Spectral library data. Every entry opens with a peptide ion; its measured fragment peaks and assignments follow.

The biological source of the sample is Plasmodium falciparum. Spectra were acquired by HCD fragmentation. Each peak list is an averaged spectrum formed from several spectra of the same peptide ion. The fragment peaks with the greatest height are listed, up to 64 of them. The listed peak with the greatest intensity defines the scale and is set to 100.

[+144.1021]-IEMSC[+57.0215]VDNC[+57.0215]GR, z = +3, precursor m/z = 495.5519
> mz 101.072 intens 25
> mz 102.056 intens 15 <imm. E>
> mz 104.053 intens 23 <imm. M>
> mz 110.072 intens 34
> mz 129.067 intens 8
> mz 129.103 intens 17
> mz 130.087 intens 10
> mz 133.044 intens 52 <imm. C(cam)>
> mz 136.077 intens 42
> mz 145.109 intens 43 <intact tag>
> mz 147.114 intens 13
> mz 158.094 intens 11 <y1-NH3>
> mz 165.056 intens 10
> mz 175.120 intens 27 <y1>
> mz 182.083 intens 29
> mz 185.166 intens 11
> mz 199.182 intens 8
> mz 201.125 intens 12
> mz 220.637 intens 20
> mz 230.200 intens 12 <a1>
> mz 232.142 intens 14 <y2>
> mz 241.648 intens 8
> mz 246.158 intens 9
> mz 253.120 intens 8
> mz 258.195 intens 26 <b1>
> mz 268.180 intens 12
> mz 270.171 intens 11
> mz 277.185 intens 9
> mz 278.685 intens 8
> mz 291.217 intens 100
> mz 294.184 intens 10
> mz 299.186 intens 8
> mz 334.201 intens 26
> mz 348.239 intens 11
> mz 371.281 intens 9
> mz 375.148 intens 8 <y3-NH3>
> mz 387.240 intens 45 <b2>
> mz 392.174 intens 16 <y3>
> mz 401.266 intens 10
> mz 402.250 intens 35
> mz 404.302 intens 32
> mz 419.277 intens 16
> mz 422.243 intens 12
> mz 428.303 intens 41
> mz 428.740 intens 8
> mz 464.279 intens 11
> mz 489.191 intens 11 <y4-NH3>
> mz 506.218 intens 52 <y4>
> mz 518.281 intens 34 <b3>
> mz 530.310 intens 17
> mz 539.336 intens 38
> mz 548.321 intens 14
> mz 559.345 intens 17
> mz 587.304 intens 29 <b4-H2O>
> mz 604.220 intens 10 <y5-NH3>
> mz 605.314 intens 15 <b4>
> mz 621.247 intens 67 <y5>
> mz 649.372 intens 11
> mz 656.326 intens 13
> mz 667.396 intens 16
> mz 673.389 intens 12
> mz 674.335 intens 12
> mz 719.412 intens 11
> mz 720.315 intens 17 <y6>
How sure: 99%

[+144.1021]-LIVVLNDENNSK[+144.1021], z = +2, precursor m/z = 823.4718
> mz 110.071 intens 14
> mz 136.075 intens 14
> mz 143.102 intens 3
> mz 145.108 intens 60 <intact tag>
> mz 175.119 intens 4
> mz 185.164 intens 3 <int. IV-CO>
> mz 213.159 intens 4 <int. IV>
> mz 227.175 intens 3
> mz 228.134 intens 4 <int. LN>
> mz 228.181 intens 9
> mz 229.092 intens 7 <int. NN>
> mz 230.077 intens 5 <int. ND>
> mz 230.197 intens 21 <a1>
> mz 244.093 intens 3 <int. EN>
> mz 245.077 intens 3 <int. DE>
> mz 258.193 intens 70 <b1>
> mz 291.214 intens 46 <y1>
> mz 301.198 intens 3
> mz 312.227 intens 3 <int. IVV>
> mz 343.160 intens 3 <int. LND>
> mz 343.282 intens 9 <a2>
> mz 359.119 intens 3 <int. NDE>
> mz 360.236 intens 4 <y2-H2O>
> mz 369.273 intens 3
> mz 370.295 intens 4
> mz 371.277 intens 80 <b2>
> mz 378.246 intens 39 <y2>
> mz 388.266 intens 6
> mz 404.299 intens 3
> mz 405.257 intens 4
> mz 442.350 intens 21 <a3>
> mz 458.236 intens 3
> mz 468.341 intens 3
> mz 470.345 intens 100 <b3>
> mz 475.262 intens 5 <y3-NH3>
> mz 492.290 intens 21 <y3>
> mz 541.419 intens 6 <a4>
> mz 569.414 intens 40 <b4>
> mz 572.278 intens 3
> mz 589.305 intens 6 <y4-NH3>
> mz 606.333 intens 25 <y4>
> mz 682.498 intens 7 <b5>
> mz 700.339 intens 3
> mz 717.364 intens 10 <y5-H2O>
> mz 718.350 intens 9 <y5-NH3>
> mz 735.375 intens 27 <y5>
> mz 815.368 intens 2
> mz 833.378 intens 4 <y6-NH3>
> mz 850.402 intens 15 <y6>
> mz 930.393 intens 3
> mz 946.430 intens 3 <y7-H2O>
> mz 947.418 intens 10 <y7-NH3>
> mz 964.445 intens 27 <y7>
> mz 975.413 intens 3
> mz 1059.515 intens 3 <y8-H2O>
> mz 1060.505 intens 9 <y8-NH3>
> mz 1077.529 intens 28 <y8>
> mz 1088.498 intens 3
> mz 1159.573 intens 7 <y9-NH3>
> mz 1176.598 intens 20 <y9>
> mz 1258.641 intens 5 <y10-NH3>
> mz 1275.666 intens 11 <y10>
> mz 1388.750 intens 5 <y11>
> mz 1501.838 intens 4
How sure: 99%

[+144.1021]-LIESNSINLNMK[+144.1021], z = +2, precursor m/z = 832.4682
> mz 110.071 intens 15
> mz 129.102 intens 4
> mz 136.076 intens 14
> mz 143.102 intens 5
> mz 143.109 intens 4
> mz 145.108 intens 100 <intact tag>
> mz 175.119 intens 6
> mz 200.139 intens 5 <int. IN-CO>
> mz 201.124 intens 4 <int. SI>
> mz 202.082 intens 7 <int. SN>
> mz 215.139 intens 5
> mz 228.134 intens 13 <int. IN>
> mz 228.182 intens 13
> mz 230.198 intens 33 <a1>
> mz 246.193 intens 5
> mz 258.193 intens 79 <b1>
> mz 271.104 intens 4
> mz 291.215 intens 100 <y1>
> mz 301.200 intens 6
> mz 315.167 intens 6 <int. NSI>
> mz 342.177 intens 6 <int. NLN>
> mz 343.283 intens 7 <a2>
> mz 371.278 intens 27 <b2>
> mz 378.247 intens 15
> mz 400.147 intens 6
> mz 404.299 intens 14
> mz 422.256 intens 54 <y2>
> mz 472.326 intens 10 <a3>
> mz 500.321 intens 49 <b3>
> mz 502.245 intens 4
> mz 513.231 intens 5
> mz 519.272 intens 10 <y3-NH3>
> mz 534.297 intens 4
> mz 536.299 intens 57 <y3>
> mz 569.342 intens 12 <b4-H2O>
> mz 587.353 intens 19 <b4>
> mz 647.380 intens 5
> mz 649.383 intens 27 <y4>
> mz 683.386 intens 8 <b5-H2O>
> mz 701.397 intens 18 <b5>
> mz 746.400 intens 8 <y5-NH3>
> mz 760.436 intens 5 <a6>
> mz 763.426 intens 42 <y5>
> mz 770.417 intens 16 <b6-H2O>
> mz 774.394 intens 5
> mz 788.428 intens 21 <b6>
> mz 788.536 intens 19
> mz 814.518 intens 5
> mz 815.449 intens 4
> mz 823.957 intens 18 <precursor-NH3++>
> mz 876.511 intens 12 <y6>
> mz 883.502 intens 9 <b7-H2O>
> mz 901.513 intens 5 <b7>
> mz 963.543 intens 14 <y7>
> mz 1015.555 intens 9 <b8>
> mz 1060.559 intens 4 <y8-NH3>
> mz 1077.585 intens 8 <y8>
> mz 1147.590 intens 6 <y9-NH3>
> mz 1164.616 intens 19 <y9>
> mz 1275.644 intens 4 <y10-H2O>
> mz 1276.636 intens 7 <y10-NH3>
> mz 1293.659 intens 14 <y10>
> mz 1406.746 intens 8 <y11>
> mz 1519.834 intens 6
How sure: 99%

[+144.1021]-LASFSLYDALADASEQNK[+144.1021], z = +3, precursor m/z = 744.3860
> mz 110.071 intens 10
> mz 129.101 intens 8
> mz 136.075 intens 100 <imm. Y>
> mz 145.107 intens 26 <intact tag>
> mz 155.081 intens 7
> mz 157.133 intens 9 <int. AL-CO>
> mz 159.075 intens 8 <int. AS>
> mz 159.090 intens 7
> mz 173.127 intens 5 <int. SL-CO>
> mz 175.107 intens 9
> mz 175.117 intens 10
> mz 185.127 intens 8 <int. AL>
> mz 187.070 intens 10 <int. DA>
> mz 201.122 intens 7 <int. SL>
> mz 217.080 intens 6 <int. SE>
> mz 228.182 intens 13
> mz 230.113 intens 8 <int. EQ-CO>
> mz 249.157 intens 7
> mz 258.107 intens 5 <int. EQ>
> mz 258.192 intens 10 <b1>
> mz 263.138 intens 5
> mz 279.097 intens 45 <int. YD>
> mz 291.214 intens 57 <y1>
> mz 300.154 intens 11 <int. DAL>
> mz 301.197 intens 8
> mz 316.677 intens 6
> mz 329.229 intens 9 <b2>
> mz 350.133 intens 8 <int. YDA>
> mz 373.220 intens 9
> mz 382.227 intens 6
> mz 388.230 intens 9 <y2-NH3>
> mz 392.179 intens 11 <int. LYD>
> mz 398.250 intens 11 <b3-H2O>
> mz 405.257 intens 40 <y2>
> mz 416.263 intens 16 <b3>
> mz 463.757 intens 9
> mz 516.289 intens 21 <y3-NH3>
> mz 521.273 intens 10
> mz 533.317 intens 21 <y3>
> mz 535.335 intens 7 <a4>
> mz 545.320 intens 20 <b4-H2O>
> mz 556.790 intens 8
> mz 563.331 intens 19 <b4>
> mz 632.352 intens 56 <b5-H2O>
> mz 644.346 intens 7 <y4-H2O>
> mz 648.361 intens 6
> mz 650.363 intens 55 <b5>
> mz 662.359 intens 15 <y4>
> mz 732.363 intens 5 <y5-NH3>
> mz 735.451 intens 6 <a6>
> mz 749.390 intens 40 <y5>
> mz 763.447 intens 50 <b6>
> mz 802.420 intens 5 <y6-H2O>
> mz 820.427 intens 22 <y6>
> mz 917.445 intens 6 <y7-H2O>
> mz 918.430 intens 5 <y7-NH3>
> mz 926.510 intens 8 <b7>
> mz 935.455 intens 34 <y7>
> mz 988.480 intens 6 <y8-H2O>
> mz 989.464 intens 8 <y8-NH3>
> mz 1006.492 intens 27 <y8>
> mz 1041.537 intens 42 <b8>
> mz 1113.578 intens 16
> mz 1119.575 intens 8 <y9>
How sure: 99%

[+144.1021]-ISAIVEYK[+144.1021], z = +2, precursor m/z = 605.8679
> mz 110.071 intens 11
> mz 129.066 intens 5
> mz 136.076 intens 12 <imm. Y>
> mz 145.108 intens 27 <intact tag>
> mz 163.120 intens 5
> mz 175.119 intens 5
> mz 197.129 intens 5
> mz 228.182 intens 5
> mz 230.198 intens 6 <a1>
> mz 246.193 intens 9
> mz 258.193 intens 6 <b1>
> mz 291.215 intens 90 <y1>
> mz 327.215 intens 7 <b2-H2O>
> mz 345.226 intens 11 <b2>
> mz 348.237 intens 7
> mz 370.257 intens 6
> mz 388.232 intens 8
> mz 388.268 intens 24 <a3>
> mz 392.263 intens 7
> mz 398.252 intens 18
> mz 402.247 intens 8
> mz 404.299 intens 11
> mz 405.258 intens 12
> mz 414.265 intens 10
> mz 416.263 intens 34 <b3>
> mz 428.262 intens 13
> mz 431.202 intens 6
> mz 438.283 intens 8
> mz 452.267 intens 7
> mz 454.278 intens 100 <y2>
> mz 480.774 intens 12
> mz 501.353 intens 16 <a4>
> mz 528.321 intens 5
> mz 529.347 intens 39 <b4>
> mz 537.317 intens 11
> mz 539.332 intens 6
> mz 541.346 intens 19
> mz 546.228 intens 49
> mz 565.310 intens 27 <y3-H2O>
> mz 568.321 intens 24
> mz 583.321 intens 47 <y3>
> mz 584.864 intens 18
> mz 586.850 intens 5
> mz 596.863 intens 11 <precursor-H2O++>
> mz 597.857 intens 11
> mz 600.329 intens 5
> mz 627.408 intens 7
> mz 628.415 intens 17 <b5>
> mz 629.412 intens 23
> mz 636.384 intens 6
> mz 645.296 intens 20
> mz 652.364 intens 7
> mz 681.403 intens 10
> mz 682.390 intens 73 <y4>
> mz 744.365 intens 9
> mz 757.461 intens 10 <b6>
> mz 770.416 intens 16
> mz 795.475 intens 21 <y5>
> mz 836.936 intens 5
> mz 866.511 intens 11 <y6>
> mz 869.484 intens 5
> mz 953.543 intens 37 <y7>
> mz 960.537 intens 6
> mz 1066.631 intens 12
How sure: 99%

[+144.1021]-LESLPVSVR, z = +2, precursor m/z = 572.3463
> mz 136.076 intens 2
> mz 142.098 intens 3
> mz 145.109 intens 100 <intact tag>
> mz 158.093 intens 15 <y1-NH3>
> mz 159.113 intens 11 <int. VS-CO>
> mz 169.134 intens 14 <int. PV-CO>
> mz 175.119 intens 66 <y1>
> mz 187.108 intens 13 <int. VS>
> mz 197.129 intens 12 <int. PV>
> mz 230.199 intens 21 <a1>
> mz 258.194 intens 23 <b1>
> mz 266.151 intens 12
> mz 274.188 intens 7 <y2>
> mz 291.216 intens 11
> mz 344.195 intens 14 <y3-NH3>
> mz 359.242 intens 6 <a2>
> mz 361.221 intens 7 <y3>
> mz 387.237 intens 14 <b2>
> mz 402.248 intens 2
> mz 444.258 intens 2
> mz 446.275 intens 5 <a3>
> mz 456.259 intens 24 <b3-H2O>
> mz 460.289 intens 3 <y4>
> mz 474.270 intens 29 <b3>
> mz 497.309 intens 4
> mz 526.291 intens 1
> mz 540.315 intens 17 <y5-NH3>
> mz 557.343 intens 56 <y5>
> mz 559.358 intens 9 <a4>
> mz 563.342 intens 3 <precursor-H2O++>
> mz 569.344 intens 23 <b4-H2O>
> mz 586.356 intens 2
> mz 587.355 intens 16 <b4>
> mz 670.427 intens 10 <y6>
> mz 684.410 intens 2 <b5>
> mz 757.459 intens 30 <y7>
> mz 783.479 intens 2 <b6>
> mz 852.501 intens 2 <b7-H2O>
> mz 868.492 intens 5 <y8-H2O>
> mz 886.503 intens 37 <y8>
> mz 999.586 intens 53
How sure: 99%